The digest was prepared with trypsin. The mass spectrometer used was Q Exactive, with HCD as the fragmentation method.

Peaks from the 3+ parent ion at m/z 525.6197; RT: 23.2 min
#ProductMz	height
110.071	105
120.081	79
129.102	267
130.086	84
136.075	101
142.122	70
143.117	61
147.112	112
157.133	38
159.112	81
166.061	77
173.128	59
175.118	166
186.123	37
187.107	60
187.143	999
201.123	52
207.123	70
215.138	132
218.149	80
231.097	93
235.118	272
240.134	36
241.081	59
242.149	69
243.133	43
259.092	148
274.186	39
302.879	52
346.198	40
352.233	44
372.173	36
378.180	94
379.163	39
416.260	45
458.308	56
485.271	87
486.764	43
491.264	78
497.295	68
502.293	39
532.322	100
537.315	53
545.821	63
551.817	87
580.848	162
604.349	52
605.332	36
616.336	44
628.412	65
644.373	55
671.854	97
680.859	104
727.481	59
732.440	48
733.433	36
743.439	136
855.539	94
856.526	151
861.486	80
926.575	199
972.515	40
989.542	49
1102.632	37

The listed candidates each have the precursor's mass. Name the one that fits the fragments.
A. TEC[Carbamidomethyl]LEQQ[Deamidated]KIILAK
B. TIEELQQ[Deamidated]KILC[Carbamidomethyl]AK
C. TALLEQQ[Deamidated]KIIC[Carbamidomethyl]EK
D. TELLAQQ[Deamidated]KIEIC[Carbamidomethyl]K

Best fit: B
Matching the b and y ions to the spectrum gives 3 for A, 13 for B, 1 for C and 3 for D.

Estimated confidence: 0.95
Explained peaks:
y1-H2O	129.102
y1-NH3	130.086
y1	147.112
a2	187.143
y2-NH3	201.123
b2	215.138
y2	218.149
internal IEE	372.173
y3	378.180
y8-NH3^2	486.764
y4	491.264
y9^2	551.817
y5	604.349
y10^2	616.336
y11-H2O^2	671.854
y11^2	680.859
y6	732.440
y7	861.486
y8-NH3	972.515
y8	989.542
y9	1102.632